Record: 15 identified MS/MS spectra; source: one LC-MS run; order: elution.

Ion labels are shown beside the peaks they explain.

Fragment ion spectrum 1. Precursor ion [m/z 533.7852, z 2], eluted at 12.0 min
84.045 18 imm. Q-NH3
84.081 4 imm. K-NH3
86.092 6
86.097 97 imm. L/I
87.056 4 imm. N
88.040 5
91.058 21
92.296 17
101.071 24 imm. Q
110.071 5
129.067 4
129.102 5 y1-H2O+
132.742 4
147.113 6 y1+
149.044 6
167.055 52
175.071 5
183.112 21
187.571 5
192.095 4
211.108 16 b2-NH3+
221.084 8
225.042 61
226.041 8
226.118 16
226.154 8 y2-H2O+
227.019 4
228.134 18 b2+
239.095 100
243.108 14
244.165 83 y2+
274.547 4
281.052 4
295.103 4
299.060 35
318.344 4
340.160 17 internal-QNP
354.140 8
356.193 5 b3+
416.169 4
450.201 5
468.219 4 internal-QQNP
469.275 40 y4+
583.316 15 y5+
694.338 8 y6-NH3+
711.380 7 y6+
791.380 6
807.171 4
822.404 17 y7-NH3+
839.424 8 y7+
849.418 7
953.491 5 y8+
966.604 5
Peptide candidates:
#1 LNQQNPQPK | very high

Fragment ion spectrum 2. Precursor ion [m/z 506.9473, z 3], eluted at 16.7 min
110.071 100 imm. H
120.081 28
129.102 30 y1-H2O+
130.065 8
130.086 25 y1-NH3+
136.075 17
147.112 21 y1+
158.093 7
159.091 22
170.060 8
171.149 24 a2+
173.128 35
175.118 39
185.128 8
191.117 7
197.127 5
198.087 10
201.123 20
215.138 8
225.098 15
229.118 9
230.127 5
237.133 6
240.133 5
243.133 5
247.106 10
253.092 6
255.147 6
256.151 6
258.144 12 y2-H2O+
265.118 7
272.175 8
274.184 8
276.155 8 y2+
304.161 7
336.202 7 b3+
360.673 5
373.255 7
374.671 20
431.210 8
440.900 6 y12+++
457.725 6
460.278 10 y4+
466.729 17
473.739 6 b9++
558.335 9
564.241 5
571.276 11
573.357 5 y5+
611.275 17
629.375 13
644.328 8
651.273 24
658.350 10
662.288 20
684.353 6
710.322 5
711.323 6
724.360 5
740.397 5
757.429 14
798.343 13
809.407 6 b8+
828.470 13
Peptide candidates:
#1 VVHSSAIDHLAIEK | high
Likely interfering peptide: WAQAAALQR (2+), giving y1+ 175.118, y5+ 558.335, y6+ 629.375, y7+ 757.429, y8+ 828.470

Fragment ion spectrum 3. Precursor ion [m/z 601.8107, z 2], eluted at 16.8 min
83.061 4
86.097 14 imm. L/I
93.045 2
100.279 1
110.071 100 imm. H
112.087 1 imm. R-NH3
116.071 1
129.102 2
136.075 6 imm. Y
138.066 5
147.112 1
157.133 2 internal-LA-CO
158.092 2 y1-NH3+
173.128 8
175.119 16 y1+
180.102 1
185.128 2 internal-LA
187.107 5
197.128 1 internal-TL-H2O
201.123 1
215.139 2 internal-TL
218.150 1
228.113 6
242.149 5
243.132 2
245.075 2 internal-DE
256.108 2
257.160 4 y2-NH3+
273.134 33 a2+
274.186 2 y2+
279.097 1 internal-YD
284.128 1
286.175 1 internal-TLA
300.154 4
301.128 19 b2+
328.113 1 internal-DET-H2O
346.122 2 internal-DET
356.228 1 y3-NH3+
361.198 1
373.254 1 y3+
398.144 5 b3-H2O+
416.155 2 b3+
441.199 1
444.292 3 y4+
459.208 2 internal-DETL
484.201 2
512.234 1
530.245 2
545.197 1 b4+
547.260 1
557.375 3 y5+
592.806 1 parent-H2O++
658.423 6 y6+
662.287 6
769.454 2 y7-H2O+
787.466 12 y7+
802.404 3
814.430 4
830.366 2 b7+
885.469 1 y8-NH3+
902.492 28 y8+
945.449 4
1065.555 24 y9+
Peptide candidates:
#1 HYDETLAVVR | very high

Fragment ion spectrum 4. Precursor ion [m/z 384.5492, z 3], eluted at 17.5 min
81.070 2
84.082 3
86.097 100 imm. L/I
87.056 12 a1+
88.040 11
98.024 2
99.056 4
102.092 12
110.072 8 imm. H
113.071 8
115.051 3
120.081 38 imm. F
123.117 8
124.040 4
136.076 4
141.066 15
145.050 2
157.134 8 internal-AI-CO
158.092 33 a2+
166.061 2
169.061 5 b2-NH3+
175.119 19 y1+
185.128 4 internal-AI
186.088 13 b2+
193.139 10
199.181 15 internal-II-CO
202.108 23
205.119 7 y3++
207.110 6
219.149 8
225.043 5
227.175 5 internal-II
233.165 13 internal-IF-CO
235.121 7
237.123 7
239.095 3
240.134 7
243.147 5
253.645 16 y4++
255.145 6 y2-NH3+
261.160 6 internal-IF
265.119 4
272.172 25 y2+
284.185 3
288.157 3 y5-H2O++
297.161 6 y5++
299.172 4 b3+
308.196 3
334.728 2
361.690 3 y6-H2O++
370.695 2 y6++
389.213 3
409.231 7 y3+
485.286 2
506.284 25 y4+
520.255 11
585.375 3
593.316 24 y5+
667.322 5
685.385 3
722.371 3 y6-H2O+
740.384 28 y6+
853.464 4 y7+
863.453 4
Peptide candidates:
#1 NAIIFSPHPR | very high

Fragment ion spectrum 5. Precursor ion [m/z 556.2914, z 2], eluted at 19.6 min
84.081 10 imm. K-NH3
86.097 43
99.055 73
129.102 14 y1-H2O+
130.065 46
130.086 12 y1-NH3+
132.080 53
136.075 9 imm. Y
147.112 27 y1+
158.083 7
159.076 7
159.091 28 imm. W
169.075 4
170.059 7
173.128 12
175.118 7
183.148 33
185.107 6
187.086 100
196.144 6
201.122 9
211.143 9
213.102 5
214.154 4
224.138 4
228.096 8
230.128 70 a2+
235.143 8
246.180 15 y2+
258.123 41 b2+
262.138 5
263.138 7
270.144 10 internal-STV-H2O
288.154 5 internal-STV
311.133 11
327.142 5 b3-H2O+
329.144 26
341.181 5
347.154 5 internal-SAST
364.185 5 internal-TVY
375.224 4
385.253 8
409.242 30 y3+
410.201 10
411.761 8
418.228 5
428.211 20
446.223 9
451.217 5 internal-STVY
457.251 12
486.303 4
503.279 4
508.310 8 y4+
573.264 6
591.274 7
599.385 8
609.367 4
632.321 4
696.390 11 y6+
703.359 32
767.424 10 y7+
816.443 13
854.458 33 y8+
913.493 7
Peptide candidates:
#1 AWSASTVYVK | very high

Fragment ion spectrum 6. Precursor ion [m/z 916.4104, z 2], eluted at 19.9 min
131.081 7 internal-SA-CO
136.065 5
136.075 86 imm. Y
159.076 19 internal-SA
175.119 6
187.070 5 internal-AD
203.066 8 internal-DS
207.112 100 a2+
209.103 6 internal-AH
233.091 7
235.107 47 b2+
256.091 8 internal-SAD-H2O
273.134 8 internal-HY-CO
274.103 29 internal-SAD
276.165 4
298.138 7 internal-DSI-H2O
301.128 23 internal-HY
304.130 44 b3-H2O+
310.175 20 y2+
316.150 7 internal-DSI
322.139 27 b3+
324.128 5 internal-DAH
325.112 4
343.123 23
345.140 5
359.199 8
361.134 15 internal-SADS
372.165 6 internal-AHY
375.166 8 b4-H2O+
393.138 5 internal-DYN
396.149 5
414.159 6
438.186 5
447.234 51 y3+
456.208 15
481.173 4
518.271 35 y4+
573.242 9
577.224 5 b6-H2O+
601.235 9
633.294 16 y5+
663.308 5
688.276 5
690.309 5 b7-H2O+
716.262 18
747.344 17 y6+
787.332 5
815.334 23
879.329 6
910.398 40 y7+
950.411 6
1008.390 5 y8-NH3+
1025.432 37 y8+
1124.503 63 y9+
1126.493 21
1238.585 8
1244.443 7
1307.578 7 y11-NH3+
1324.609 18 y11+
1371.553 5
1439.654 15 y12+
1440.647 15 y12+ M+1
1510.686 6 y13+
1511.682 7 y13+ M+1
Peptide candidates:
#1 AYSADSIVDYNDAHYK | very high

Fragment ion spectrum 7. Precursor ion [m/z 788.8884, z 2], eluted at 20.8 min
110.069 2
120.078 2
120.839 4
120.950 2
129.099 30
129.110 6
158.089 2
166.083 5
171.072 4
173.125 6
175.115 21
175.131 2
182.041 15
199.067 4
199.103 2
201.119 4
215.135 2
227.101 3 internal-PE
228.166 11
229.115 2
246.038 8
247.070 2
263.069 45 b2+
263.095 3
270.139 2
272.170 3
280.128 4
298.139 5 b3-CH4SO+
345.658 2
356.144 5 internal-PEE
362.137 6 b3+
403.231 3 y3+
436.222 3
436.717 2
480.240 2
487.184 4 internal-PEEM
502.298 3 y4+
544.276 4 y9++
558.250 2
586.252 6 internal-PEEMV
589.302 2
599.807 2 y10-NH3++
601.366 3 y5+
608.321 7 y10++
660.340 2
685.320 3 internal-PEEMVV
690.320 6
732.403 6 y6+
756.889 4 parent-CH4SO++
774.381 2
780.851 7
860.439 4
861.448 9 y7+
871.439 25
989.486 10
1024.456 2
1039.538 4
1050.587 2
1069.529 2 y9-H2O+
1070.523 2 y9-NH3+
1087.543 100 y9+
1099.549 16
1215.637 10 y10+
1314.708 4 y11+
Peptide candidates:
#1 DM(ox)VKPEEMVVLDR | very high

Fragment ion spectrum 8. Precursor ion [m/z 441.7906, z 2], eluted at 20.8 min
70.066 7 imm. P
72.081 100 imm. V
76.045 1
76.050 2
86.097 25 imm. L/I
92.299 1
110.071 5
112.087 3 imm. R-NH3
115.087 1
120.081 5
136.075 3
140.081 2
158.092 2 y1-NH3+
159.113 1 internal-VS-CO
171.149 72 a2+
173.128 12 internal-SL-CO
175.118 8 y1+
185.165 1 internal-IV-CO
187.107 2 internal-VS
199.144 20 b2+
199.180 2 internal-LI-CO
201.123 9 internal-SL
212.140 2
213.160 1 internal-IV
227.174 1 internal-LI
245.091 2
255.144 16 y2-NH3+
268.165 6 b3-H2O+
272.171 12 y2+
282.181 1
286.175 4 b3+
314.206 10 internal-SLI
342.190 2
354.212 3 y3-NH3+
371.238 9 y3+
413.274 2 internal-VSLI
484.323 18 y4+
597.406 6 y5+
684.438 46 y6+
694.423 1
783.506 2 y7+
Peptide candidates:
#1 VVSLIVPR | very high

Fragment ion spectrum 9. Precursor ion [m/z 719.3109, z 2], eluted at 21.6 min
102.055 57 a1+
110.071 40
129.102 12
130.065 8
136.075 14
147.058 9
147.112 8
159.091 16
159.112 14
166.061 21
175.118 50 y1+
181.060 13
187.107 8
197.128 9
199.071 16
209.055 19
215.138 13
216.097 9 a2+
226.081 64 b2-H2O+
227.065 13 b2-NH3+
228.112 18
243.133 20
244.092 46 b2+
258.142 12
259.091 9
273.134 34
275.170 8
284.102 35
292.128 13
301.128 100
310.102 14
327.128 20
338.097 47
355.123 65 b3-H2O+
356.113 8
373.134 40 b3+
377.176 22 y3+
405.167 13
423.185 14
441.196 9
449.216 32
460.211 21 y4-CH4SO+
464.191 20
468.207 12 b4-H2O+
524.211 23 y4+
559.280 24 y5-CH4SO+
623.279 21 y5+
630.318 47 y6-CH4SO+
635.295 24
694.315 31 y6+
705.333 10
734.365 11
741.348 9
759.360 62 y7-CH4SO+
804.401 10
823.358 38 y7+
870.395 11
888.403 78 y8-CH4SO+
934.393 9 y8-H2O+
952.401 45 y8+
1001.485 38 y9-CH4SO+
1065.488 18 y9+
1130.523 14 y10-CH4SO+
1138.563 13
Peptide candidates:
#1 ENELEEAVM(ox)SDR | very high

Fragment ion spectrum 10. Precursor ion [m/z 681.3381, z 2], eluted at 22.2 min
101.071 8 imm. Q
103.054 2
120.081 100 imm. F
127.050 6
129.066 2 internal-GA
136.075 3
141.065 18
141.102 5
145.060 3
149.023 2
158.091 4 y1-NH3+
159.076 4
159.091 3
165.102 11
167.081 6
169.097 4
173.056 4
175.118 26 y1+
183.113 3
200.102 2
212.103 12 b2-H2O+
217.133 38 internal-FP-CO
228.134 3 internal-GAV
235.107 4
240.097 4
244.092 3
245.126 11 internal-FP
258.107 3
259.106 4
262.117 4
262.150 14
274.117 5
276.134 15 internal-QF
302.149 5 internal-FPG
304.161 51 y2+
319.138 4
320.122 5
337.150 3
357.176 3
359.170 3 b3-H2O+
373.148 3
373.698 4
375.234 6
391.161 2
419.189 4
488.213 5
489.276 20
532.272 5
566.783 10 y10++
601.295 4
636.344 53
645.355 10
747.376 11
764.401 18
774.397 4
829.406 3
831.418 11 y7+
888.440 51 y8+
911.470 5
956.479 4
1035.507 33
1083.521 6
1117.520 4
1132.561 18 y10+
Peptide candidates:
#1 TQFPGAVLDEER | high

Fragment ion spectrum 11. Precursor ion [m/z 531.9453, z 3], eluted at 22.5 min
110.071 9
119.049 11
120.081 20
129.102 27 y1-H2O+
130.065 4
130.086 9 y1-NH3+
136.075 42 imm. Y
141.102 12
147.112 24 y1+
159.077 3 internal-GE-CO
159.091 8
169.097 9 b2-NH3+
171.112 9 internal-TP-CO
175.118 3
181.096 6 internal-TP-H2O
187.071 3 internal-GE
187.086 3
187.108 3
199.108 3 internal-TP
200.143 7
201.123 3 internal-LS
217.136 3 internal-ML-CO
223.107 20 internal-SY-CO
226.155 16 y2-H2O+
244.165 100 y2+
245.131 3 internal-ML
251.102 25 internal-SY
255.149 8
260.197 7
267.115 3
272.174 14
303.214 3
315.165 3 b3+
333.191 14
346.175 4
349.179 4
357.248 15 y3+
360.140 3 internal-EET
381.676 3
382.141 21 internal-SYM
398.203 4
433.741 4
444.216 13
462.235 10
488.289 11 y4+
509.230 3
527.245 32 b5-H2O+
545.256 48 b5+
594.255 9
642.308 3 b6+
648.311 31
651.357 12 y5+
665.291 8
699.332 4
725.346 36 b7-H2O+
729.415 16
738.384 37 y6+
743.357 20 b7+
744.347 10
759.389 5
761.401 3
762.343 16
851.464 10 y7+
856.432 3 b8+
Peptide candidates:
#1 KGEETPTLSYMLPK | very high

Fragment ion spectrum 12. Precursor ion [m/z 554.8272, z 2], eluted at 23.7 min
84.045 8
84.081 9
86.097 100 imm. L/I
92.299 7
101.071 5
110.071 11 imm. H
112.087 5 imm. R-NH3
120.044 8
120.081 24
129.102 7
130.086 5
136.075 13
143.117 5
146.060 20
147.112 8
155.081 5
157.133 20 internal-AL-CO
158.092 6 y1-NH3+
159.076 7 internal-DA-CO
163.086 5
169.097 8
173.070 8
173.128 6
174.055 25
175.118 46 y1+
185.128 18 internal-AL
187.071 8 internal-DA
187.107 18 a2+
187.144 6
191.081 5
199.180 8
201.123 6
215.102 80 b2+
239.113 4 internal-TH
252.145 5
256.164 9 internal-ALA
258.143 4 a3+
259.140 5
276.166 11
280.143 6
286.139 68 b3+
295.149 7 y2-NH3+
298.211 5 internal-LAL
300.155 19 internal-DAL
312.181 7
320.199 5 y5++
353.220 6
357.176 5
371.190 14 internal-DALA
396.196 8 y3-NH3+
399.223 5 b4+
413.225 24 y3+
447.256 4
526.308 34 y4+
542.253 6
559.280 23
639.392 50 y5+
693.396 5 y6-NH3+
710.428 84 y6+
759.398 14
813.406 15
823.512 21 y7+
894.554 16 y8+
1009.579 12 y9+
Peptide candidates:
#1 VDALALITHR | very high

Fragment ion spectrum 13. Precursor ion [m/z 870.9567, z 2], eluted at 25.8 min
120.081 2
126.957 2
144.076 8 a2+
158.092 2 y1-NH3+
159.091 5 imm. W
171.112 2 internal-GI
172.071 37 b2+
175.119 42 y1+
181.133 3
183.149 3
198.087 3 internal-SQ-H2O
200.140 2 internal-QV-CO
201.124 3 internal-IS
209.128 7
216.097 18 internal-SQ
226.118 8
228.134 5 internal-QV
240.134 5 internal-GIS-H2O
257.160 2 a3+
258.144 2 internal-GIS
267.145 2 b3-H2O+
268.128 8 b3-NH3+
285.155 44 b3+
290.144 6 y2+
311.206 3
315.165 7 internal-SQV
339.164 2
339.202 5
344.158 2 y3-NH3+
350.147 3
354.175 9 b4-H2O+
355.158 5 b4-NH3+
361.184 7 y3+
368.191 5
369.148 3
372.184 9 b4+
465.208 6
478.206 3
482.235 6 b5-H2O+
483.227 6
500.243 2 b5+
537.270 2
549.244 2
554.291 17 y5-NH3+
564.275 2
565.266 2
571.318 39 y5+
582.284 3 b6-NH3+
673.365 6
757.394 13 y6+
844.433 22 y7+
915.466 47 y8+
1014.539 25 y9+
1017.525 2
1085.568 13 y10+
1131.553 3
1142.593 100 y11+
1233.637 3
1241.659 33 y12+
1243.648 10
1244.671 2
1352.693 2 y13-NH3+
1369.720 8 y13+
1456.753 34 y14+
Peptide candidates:
#1 NGISQVGAVASWPIADR | very high

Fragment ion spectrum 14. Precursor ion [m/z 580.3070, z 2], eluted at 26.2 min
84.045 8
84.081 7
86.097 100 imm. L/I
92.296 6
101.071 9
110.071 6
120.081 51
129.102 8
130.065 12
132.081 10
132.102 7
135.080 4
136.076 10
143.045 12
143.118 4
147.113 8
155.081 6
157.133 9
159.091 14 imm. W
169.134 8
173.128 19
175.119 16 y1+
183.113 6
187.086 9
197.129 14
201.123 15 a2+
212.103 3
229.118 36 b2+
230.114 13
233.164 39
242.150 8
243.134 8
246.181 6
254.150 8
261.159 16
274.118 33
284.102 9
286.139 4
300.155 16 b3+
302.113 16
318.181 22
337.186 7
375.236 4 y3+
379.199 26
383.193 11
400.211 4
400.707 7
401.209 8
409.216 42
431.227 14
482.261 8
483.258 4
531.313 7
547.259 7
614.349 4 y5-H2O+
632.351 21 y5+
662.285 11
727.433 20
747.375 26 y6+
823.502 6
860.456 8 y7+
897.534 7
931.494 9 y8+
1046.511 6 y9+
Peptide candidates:
#1 LDAIDAWSIR | very high

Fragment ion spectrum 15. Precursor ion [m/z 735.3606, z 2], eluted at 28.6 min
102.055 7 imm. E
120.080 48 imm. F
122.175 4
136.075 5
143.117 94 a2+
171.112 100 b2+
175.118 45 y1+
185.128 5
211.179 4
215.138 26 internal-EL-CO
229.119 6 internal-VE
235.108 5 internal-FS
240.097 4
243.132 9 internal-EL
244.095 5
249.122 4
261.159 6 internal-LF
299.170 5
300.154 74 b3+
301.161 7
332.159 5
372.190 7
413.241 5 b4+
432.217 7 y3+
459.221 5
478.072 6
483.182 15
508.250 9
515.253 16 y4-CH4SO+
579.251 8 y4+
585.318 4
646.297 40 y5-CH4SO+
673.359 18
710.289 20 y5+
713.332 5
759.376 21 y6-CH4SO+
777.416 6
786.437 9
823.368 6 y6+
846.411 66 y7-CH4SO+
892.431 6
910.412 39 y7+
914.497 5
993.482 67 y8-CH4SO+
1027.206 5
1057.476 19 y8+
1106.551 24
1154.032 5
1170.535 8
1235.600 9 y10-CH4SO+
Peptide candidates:
#1 AVELFSLMM(ox)QER | high
#2 AVELFSLM(ox)MQER | very low

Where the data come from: The digest was prepared with trypsin. Peptides were fragmented with HCD.